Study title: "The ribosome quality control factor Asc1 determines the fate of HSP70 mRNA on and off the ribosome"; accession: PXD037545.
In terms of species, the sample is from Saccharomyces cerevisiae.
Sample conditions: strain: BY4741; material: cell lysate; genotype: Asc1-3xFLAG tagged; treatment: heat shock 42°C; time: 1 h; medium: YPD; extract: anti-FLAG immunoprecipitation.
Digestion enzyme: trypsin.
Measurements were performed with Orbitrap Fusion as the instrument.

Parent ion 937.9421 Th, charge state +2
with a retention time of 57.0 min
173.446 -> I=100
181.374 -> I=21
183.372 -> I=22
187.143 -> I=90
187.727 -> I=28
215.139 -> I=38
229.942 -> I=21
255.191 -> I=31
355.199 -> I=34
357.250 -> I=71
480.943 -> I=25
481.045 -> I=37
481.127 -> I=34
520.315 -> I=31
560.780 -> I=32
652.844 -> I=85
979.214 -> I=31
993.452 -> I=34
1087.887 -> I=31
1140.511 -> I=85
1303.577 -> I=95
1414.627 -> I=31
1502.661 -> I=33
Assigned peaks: 1303.577 y10+; 187.143 a2+; 1140.511 y9+; 357.250 y3+; 215.139 b2+; 355.199 b4-H2O+; 993.452 y8+; 1502.661 y12+; 1414.627 y11-NH3+; 520.315 y4+
Best candidate: TIGTAQYFNEDDYPIK (probable, 90%)
Molecular formula: C85H123N19O29; Monoisotopic mass: 1873.8734 Da; Error: -2.0 ppm; Intensity explained: 52%; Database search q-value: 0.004; Protein: 6-phosphofructo-2-kinase 1 (PFK26, P40433); Location: 475-490; Taxon: Saccharomyces cerevisiae; Observed mass: 1873.870 Da; Order not shown by the fragments: T1-I2, G3-T4, A5-Q6, N9-D12, P14-K16